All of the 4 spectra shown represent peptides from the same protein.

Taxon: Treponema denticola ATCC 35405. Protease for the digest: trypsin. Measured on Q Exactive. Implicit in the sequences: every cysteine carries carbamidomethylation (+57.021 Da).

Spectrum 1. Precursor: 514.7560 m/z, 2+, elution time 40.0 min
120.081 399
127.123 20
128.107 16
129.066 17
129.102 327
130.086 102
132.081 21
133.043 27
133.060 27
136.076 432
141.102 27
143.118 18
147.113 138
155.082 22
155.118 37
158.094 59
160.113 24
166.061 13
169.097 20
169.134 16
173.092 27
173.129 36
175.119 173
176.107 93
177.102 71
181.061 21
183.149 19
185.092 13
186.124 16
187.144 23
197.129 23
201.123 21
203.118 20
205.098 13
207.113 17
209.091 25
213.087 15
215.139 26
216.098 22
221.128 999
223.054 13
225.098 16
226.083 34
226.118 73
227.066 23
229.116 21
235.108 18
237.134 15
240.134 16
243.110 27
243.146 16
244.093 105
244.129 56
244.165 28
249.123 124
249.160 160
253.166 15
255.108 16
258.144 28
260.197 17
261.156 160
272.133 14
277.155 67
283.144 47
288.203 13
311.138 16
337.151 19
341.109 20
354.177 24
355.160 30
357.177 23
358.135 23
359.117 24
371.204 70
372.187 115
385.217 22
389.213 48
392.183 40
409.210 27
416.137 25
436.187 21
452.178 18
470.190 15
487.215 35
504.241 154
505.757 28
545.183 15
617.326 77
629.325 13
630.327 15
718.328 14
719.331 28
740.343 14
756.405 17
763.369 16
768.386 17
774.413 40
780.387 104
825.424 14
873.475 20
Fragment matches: 120.081 imm(F), 129.102 y1-H2O, 130.086 y1-NH3, 136.076 imm(Y), 147.113 y1, 216.098 int. DQ-CO, 221.128 a2, 243.110 int. QN, 243.146 y2-H2O, 244.093 int. DQ, 244.129 y2-NH3, 249.123 b2, 249.160 int. YI-CO, 261.156 y2, 277.155 int. YI, 283.144 int. FY-CO, 311.138 int. FY, 357.177 int. IDQ, 358.135 int. DQN, 371.204 y3-H2O, 372.187 y3-NH3, 389.213 y3, 392.183 int. YID, 487.215 y4-NH3, 504.241 y4, 617.326 y5, 763.369 y6-NH3, 780.387 y6
Sequence: TFYIDQNK, almost certain

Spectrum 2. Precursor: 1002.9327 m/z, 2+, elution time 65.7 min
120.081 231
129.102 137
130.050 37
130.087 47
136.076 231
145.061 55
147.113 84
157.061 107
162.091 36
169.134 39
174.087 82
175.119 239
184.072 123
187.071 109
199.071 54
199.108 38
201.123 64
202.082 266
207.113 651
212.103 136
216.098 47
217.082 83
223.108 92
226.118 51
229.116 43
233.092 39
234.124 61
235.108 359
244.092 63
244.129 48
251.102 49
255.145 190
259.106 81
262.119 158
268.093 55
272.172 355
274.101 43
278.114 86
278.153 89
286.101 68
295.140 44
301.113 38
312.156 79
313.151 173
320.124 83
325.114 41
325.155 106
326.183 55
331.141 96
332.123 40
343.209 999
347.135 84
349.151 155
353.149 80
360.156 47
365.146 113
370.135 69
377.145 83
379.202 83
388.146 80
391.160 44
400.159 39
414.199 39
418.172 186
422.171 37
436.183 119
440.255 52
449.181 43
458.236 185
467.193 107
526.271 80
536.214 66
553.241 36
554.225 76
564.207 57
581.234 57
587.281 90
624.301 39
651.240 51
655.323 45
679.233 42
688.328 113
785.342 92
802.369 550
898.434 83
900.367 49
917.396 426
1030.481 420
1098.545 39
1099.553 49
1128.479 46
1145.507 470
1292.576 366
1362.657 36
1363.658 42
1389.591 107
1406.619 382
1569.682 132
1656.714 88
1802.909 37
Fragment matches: 120.081 imm(F), 136.076 imm(Y), 174.087 int. NS-CO, 175.119 y1, 184.072 int. NS-H2O, 187.071 int. DA, 202.082 int. NS, 207.113 a2, 216.098 int. NT, 223.108 int. SY-CO, 233.092 int. SY-H2O, 234.124 int. FN-CO, 235.108 b2, 251.102 int. SY, 255.145 y2-NH3, 262.119 int. FN, 272.172 y2, 278.114 int. YN, 326.183 y3-NH3, 331.141 b3-H2O, 332.123 b3-NH3, 343.209 y3, 347.135 int. NSY-H2O, 349.151 b3, 365.146 int. NSY, 377.145 int. NFD, 418.172 b4-H2O, 436.183 b4, 458.236 y4, 581.234 b5-H2O, 587.281 y5, 688.328 y6, 785.342 y13(2+), 802.369 y7, 900.367 y8-NH3, 917.396 y8, 1030.481 y9, 1128.479 y10-NH3, 1145.507 y10, 1292.576 y11, 1389.591 y12-NH3, 1406.619 y12, 1569.682 y13, 1656.714 y14
Sequence: SFNSYNFDIDNTEDAPR, almost certain

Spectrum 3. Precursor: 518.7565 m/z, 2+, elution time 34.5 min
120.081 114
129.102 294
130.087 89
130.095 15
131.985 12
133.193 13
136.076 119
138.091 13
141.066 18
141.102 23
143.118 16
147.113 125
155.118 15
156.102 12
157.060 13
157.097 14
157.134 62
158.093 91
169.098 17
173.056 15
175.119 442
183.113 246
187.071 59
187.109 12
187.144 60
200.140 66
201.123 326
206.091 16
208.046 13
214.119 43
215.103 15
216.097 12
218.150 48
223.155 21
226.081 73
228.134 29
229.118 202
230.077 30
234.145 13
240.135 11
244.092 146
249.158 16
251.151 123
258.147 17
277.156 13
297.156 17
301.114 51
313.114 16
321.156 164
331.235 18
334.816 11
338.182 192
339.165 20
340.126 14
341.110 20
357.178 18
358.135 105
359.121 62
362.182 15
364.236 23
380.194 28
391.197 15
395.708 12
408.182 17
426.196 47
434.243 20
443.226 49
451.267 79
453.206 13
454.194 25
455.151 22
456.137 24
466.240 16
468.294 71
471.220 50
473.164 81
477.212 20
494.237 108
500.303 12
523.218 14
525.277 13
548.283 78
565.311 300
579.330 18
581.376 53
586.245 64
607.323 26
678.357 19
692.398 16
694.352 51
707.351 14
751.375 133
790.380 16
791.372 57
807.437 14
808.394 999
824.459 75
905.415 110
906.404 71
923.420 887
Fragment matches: 136.076 imm(Y), 158.093 y1-NH3, 173.056 int. DG, 175.119 y1, 187.071 int. GE, 200.140 int. NI-CO, 201.123 a2, 216.097 int. EN-CO, 226.081 int. EN-H2O, 228.134 int. NI, 229.118 b2, 230.077 int. DGG, 244.092 int. EN, 249.158 int. IY-CO, 258.147 a3, 277.156 int. IY, 301.114 int. GEN, 321.156 y2-NH3, 338.182 y2, 339.165 y5-NH3(2+), 357.178 int. ENI, 358.135 int. GGEN, 359.121 int. DGGE, 391.197 int. NIY, 434.243 y3-NH3, 451.267 y3, 453.206 y8-H2O(2+), 454.194 b5-H2O, 548.283 y4-NH3, 565.311 y4, 586.245 b6, 694.352 y5, 751.375 y6, 790.380 y7-H2O, 791.372 y7-NH3, 808.394 y7, 905.415 y8-H2O, 906.404 y8-NH3, 923.420 y8
Sequence: IDGGENIYR, almost certain

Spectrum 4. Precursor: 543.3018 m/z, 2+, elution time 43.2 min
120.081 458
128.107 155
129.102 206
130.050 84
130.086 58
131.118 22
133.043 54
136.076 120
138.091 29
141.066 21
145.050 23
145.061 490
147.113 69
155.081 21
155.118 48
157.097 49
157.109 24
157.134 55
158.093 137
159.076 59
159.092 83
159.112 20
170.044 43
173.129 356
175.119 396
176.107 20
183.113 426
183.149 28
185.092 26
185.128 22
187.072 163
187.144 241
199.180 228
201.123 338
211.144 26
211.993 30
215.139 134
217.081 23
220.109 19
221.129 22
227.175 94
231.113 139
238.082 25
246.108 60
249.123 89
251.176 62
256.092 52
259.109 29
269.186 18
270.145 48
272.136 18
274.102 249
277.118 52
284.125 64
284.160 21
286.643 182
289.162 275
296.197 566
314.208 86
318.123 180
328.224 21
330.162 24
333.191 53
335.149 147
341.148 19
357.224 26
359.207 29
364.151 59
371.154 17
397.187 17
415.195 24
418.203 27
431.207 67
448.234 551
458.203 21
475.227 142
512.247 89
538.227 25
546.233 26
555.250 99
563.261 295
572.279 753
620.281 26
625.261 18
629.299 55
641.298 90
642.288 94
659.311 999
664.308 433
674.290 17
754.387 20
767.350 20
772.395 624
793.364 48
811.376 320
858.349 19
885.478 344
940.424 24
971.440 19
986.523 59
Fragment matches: 155.081 int. PG, 157.097 int. SP-CO, 157.109 y1-H2O, 158.093 y1-NH3, 159.076 int. GE-CO, 173.129 a2, 175.119 y1, 183.113 b2-H2O, 185.092 int. SP, 187.072 int. GE, 187.144 int. TL-CO, 199.180 int. LI-CO, 201.123 b2, 215.139 int. TL, 227.175 int. LI, 272.136 y3-NH3, 284.125 int. PGE, 286.643 y6(2+), 289.162 y3, 296.197 b3-H2O, 314.208 b3, 328.224 int. TLI, 330.162 y7(2+), 341.148 int. PGEG, 371.154 int. SPGE, 418.203 y4, 458.203 y5-NH3, 475.227 y5, 555.250 y6-NH3, 572.279 y6, 641.298 y7-H2O, 642.288 y7-NH3, 659.311 y7, 754.387 y8-H2O, 772.395 y8, 885.478 y9, 986.523 y10
Sequence: VTLISPGEGGR, almost certain

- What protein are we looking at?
  BNR domain protein (TDE_2709, Q73J67).